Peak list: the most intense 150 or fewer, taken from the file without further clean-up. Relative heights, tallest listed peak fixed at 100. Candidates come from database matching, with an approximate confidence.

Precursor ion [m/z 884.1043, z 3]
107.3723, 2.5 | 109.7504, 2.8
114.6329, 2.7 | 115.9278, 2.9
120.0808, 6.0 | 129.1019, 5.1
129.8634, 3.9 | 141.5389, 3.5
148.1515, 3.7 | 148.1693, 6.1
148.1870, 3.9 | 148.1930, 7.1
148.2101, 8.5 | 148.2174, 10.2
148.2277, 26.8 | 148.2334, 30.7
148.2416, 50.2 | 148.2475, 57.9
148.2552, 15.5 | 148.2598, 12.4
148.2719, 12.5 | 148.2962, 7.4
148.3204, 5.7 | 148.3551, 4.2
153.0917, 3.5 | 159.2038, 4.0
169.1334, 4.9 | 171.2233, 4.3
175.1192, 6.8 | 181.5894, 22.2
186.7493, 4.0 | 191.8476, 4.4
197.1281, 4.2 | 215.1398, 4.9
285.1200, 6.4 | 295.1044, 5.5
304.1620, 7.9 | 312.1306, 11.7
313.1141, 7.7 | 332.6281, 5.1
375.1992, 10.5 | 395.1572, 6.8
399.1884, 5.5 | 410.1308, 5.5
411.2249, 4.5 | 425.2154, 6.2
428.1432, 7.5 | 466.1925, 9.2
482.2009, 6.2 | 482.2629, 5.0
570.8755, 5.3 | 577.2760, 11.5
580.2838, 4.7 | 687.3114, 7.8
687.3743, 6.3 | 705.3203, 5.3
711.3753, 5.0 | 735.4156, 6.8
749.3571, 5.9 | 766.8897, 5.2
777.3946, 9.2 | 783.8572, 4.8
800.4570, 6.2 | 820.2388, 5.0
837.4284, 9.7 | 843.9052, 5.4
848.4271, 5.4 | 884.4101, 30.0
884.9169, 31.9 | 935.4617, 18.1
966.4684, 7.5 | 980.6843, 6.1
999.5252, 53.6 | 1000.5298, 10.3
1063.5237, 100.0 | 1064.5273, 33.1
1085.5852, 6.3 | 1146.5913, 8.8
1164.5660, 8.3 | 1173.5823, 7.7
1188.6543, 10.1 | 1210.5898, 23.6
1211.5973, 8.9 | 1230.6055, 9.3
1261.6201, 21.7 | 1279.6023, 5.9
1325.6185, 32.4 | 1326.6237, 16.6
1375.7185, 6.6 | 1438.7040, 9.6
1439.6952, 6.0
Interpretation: ADPVVDIYLVASGADTQSAAM[+15.9949]ALAER, very likely
Modified residues: oxidation on M21
Explained intensity: 28%
Neutral mass: 2649.291 Da
Order not shown by the fragments: A1-V5, D6-V10, A11-A14, A20-L23
Labelled peaks: 175.1192 y1; 304.1620 y2; 375.1992 y3; 411.2249 internal DPVV; 482.2629 b5; 687.3743 internal PVVDIY; 777.3946 y7; 848.4271 y8; 935.4617 y9; 999.5252 y10-CH4SO; 1000.5298 y10-CH4SO+i; 1063.5237 y10; 1064.5273 y10+i; 1085.5852 b10; 1164.5660 y11; 1279.6023 y12

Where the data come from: The digest was prepared with trypsin. MS used: Orbitrap Eclipse.